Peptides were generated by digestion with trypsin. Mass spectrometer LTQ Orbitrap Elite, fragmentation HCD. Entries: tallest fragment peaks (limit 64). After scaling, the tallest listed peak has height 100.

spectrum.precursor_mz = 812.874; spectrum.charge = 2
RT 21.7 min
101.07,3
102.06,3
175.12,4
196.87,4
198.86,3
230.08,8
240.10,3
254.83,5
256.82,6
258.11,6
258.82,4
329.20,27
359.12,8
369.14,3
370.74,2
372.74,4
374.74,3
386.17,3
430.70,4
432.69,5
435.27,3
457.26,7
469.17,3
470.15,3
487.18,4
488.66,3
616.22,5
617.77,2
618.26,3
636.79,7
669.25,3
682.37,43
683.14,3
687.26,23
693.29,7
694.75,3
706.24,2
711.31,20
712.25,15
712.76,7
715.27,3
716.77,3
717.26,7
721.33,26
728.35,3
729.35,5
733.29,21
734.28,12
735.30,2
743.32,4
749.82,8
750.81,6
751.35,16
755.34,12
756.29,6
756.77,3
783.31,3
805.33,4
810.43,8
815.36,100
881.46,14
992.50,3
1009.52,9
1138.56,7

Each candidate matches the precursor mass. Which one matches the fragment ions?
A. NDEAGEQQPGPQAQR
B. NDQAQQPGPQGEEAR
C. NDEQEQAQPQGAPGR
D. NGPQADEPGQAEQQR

C, i.e. NDEQEQAQPQGAPGR.

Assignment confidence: 99%
Ion assignments: imm. Q at 101.07, imm. E at 102.06, y1 at 175.12, b2 at 230.08, y3 at 329.20, b3 at 359.12, internal QEQ at 386.17, y5 at 457.26, b4-H2O at 469.17, b4-NH3 at 470.15, b4 at 487.18, b5 at 616.22, y7 at 682.37, y8 at 810.43, y9 at 881.46, y10-NH3 at 992.50, y10 at 1009.52, y11 at 1138.56